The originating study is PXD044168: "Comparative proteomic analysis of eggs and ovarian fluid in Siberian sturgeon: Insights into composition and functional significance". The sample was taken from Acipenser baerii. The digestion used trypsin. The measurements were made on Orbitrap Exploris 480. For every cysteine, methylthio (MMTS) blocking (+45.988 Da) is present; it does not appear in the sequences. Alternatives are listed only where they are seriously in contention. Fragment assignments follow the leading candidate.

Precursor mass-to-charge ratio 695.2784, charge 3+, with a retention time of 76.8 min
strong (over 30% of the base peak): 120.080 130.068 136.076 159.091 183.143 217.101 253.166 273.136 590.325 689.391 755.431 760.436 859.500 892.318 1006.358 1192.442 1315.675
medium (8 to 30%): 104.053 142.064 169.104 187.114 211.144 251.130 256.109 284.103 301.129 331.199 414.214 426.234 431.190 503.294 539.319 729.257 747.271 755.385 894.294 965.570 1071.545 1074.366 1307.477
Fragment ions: y6 (729.257), y7 +Y (892.318), y8 +N (1006.358), y9 +W (1192.442), y10 +D (1307.477), b2 +NW (301.129), b3 +L (414.214), b2-17 (284.103), a2 (273.136), imm F (120.080), imm Y (136.076), imm W (159.091)
Best candidate: NWLTDFDWNYD[Dehydrated]GNHCR
Est. probability: 35%
Neutral mass: 2082.813 Da